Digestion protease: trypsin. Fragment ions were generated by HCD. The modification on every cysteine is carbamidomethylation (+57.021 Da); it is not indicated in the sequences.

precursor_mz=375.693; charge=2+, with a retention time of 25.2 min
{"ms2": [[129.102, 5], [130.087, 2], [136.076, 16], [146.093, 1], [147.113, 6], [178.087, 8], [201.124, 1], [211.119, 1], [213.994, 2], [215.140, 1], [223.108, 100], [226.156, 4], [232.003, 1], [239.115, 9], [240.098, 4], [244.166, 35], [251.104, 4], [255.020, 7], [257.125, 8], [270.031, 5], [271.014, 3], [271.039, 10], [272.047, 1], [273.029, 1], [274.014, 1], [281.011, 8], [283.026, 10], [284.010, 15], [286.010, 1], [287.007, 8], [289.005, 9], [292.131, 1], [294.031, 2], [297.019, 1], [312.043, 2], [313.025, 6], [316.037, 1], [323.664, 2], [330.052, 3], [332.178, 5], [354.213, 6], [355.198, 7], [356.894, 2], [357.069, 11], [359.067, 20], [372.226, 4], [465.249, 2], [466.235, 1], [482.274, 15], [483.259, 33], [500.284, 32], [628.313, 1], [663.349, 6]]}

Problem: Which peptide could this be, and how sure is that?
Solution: {"SYQQPK": "high, 99%"}

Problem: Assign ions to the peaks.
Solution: y1-H2O = 129.102, y1-NH3 = 130.087, Y immonium = 136.076, y1 = 147.113, a2 = 223.108, y2-H2O = 226.156, y2 = 244.166, b2 = 251.104, int QQ = 257.125, int YQ = 292.131, y5-NH3^2 = 323.664, y5^2 = 332.178, y3-H2O = 354.213, y3-NH3 = 355.198, y3 = 372.226, y4-H2O = 482.274, y4-NH3 = 483.259, y4 = 500.284, y5 = 663.349

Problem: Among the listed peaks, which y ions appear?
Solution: y1, y2, y3, y4 and y5.